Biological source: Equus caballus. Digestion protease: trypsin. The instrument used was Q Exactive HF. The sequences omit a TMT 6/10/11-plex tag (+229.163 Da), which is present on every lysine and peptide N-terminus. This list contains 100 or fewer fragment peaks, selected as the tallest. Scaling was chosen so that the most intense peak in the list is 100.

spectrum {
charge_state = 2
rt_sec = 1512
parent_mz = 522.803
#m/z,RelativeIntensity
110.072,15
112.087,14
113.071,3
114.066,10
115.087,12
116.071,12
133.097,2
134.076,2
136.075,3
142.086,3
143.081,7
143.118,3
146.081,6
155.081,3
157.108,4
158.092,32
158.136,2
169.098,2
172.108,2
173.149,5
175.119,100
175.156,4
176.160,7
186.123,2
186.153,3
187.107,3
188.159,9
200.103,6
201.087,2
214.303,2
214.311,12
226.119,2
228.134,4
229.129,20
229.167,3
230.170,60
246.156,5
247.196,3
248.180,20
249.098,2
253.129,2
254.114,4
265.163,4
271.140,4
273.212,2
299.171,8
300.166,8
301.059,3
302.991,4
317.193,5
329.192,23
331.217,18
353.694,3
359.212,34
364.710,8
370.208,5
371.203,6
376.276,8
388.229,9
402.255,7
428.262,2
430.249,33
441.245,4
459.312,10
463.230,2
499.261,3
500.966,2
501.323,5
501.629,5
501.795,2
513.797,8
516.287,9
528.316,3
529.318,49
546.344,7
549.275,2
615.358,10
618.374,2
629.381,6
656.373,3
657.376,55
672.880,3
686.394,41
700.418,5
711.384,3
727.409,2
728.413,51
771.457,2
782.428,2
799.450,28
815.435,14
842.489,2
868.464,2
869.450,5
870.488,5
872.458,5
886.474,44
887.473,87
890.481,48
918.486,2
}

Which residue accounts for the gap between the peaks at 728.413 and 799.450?
For a gap of 71.037, the match is alanine (A), with residue mass 71.037.

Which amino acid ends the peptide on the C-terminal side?
The residue is arginine (R).

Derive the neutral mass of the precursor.
1043.591 Da. Working: subtract the proton mass 1.00728 from the m/z, then multiply by 2.

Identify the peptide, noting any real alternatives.
EAVQAAAR
Estimated probability: 99%

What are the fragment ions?
y1 175.12 | whole tag 230.17 | b4 657.38 | b5 728.41 | b3 529.32 | y7 686.39 | b1 359.21 | b2 430.25 | y1-NH3 158.09 | b6 799.45 | y2-NH3 229.13 | a1 331.22 | imm. R-NH3 112.09 | internal AA-CO 115.09 | y6 615.36 | y5 516.29 | y4 388.23 | internal AVQ 299.17 | y3-NH3 300.17 | precursor-H2O^2+ 513.80 | internal AA 143.08 | a2 402.26 | a4 629.38 | y4-NH3 371.20 | internal QA 200.10 | b7 870.49 | y2 246.16 | y3 317.19 | a3 501.32 | internal AVQA 370.21 | a5 700.42 | internal QAA 271.14 | internal VQ 228.13 | y1-H2O 157.11 | b5-NH3 711.38 | y5-NH3 499.26 | b6-NH3 782.43 | a6 771.46 | internal QA-CO 172.11 | a7 842.49